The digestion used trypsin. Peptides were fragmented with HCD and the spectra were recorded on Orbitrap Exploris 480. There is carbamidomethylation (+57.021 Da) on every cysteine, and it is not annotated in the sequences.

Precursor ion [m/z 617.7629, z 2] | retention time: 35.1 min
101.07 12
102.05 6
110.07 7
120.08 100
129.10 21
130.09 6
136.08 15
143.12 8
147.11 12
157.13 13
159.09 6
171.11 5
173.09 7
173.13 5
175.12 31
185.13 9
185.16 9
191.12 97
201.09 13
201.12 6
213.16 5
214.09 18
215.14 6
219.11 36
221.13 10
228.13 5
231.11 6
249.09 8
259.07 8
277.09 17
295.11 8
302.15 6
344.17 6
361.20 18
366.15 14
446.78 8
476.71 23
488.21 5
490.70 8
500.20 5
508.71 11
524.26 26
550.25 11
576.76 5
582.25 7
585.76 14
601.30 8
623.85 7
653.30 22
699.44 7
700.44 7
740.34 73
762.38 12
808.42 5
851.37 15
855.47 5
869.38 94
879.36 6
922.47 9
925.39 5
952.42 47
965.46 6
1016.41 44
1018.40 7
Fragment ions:
102.05: imm. E
120.08: imm. F
136.08: imm. Y
159.09: imm. W
175.12: y1
191.12: a2
219.11: b2
249.09: internal M(ox)E-CO
259.07: internal M(ox)E-H2O
277.09: internal M(ox)E
295.11: internal FM(ox)
302.15: b3-CH4SO
344.17: y2-NH3
361.20: y2
366.15: b3
476.71: y7-CH4SO++
508.71: y7++
524.26: y3
550.25: y8-CH4SO++
582.25: y8++
585.76: precursor-CH4SO++
653.30: y4
740.34: y5
851.37: y6-H2O
869.38: y6
952.42: y7-CH4SO
1016.41: y7
Best match: AFM(ox)ESEYWR (near certain, 99%)
PTMs: oxidation on M3
Molecular formula: C56H75N13O17S
Calculated monoisotopic mass: 1233.5125 Da
Matched intensity: 72%
Backbone bonds with an ion: 8 of 8
Order not shown by the fragments: none